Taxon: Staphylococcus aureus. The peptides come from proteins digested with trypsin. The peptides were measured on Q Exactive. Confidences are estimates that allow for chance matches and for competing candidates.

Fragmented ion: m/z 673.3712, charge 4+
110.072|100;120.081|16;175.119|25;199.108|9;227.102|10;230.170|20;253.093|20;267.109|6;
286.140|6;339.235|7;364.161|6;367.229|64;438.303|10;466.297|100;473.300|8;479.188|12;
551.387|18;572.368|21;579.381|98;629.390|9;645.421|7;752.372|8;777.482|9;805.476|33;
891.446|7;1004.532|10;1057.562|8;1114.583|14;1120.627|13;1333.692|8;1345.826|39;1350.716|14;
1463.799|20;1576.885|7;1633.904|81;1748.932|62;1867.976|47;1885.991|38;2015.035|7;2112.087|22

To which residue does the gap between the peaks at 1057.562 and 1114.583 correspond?
Observed difference: 57.021. Matching residue: glycine (G). Residue mass: 57.021.

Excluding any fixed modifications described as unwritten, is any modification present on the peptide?
Modified: yes (a TMT 6/10/11-plex tag on the N-terminus).

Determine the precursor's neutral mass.
That works out to 2689.456 Da: (m/z − 1.00728) × 4.

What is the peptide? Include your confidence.
[TMT6plex]-HVIPEHDGLITEVLREPGFFR
Assignment confidence: near certain

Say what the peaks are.
mz,ion
175.119,y1
752.372,y6
1120.627,y9
1350.716,y11
1463.799,y12
1576.885,y13
1633.904,y14
1748.932,y15
1885.991,y16
2015.035,y17
2112.087,y18
367.229,b1
466.297,b2
579.381,b3
805.476,b5
1057.562,b7
1114.583,b8
891.446,y7-NH3
1004.532,y8-NH3
1333.692,y11-NH3
1867.976,y16-H2O
339.235,a1
438.303,a2
551.387,a3
777.482,a5
199.108,internal PE-CO
227.102,internal PE
253.093,internal HD
267.109,internal EH
286.140,internal DGL
364.161,internal PEH
479.188,internal PEHD
110.072,immonium H
120.081,immonium F
230.170,tag ion

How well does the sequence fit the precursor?
By calculation the m/z is 673.3709, which means an error of +0.5 ppm.

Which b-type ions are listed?
b1, b2, b3, b5, b7 and b8.

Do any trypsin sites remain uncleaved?
The missed-cleavage count is 1, with no cut after R15.

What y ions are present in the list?
y1, y6, y9, y11, y12, y13, y14, y15, y16, y17 and y18.